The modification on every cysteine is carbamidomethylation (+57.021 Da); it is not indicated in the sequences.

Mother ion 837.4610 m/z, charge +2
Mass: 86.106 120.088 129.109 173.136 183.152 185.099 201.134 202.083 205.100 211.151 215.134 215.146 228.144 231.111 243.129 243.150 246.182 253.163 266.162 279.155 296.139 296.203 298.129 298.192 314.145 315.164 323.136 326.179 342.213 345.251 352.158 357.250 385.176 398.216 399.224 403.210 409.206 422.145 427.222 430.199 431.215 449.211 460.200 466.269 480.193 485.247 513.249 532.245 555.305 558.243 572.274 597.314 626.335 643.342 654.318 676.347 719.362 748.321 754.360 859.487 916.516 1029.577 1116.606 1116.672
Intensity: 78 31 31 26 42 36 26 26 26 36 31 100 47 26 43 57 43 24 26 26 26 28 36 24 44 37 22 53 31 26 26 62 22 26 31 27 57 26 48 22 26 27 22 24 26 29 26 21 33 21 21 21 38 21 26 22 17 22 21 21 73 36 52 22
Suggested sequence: IETTLSLGASNLEVVK [90%]
Modified residues: none
Molecular formula: C73H128N18O26
Calculated monoisotopic mass: 1672.9247 Da
Precursor mass error: -10.3 ppm
Explained intensity: 22%
Backbone bonds with an ion: 7 of 15
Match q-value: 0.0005
Measured neutral mass: 1672.907 Da
Residues whose order the peaks leave open: I1-E2, T3-L5, A9-E13, V15-K16
Fragment matches:
mz,ion
215.134,a2
243.129,b2
246.182,y2
315.164,internal-SNL
326.179,b3-H2O
345.251,y3
427.222,b4-H2O
859.487,y8
916.516,y9
1029.577,y10
1116.606,y11

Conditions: Recorded for this sample: organism: Helicobacter pylori. enzyme=trypsin.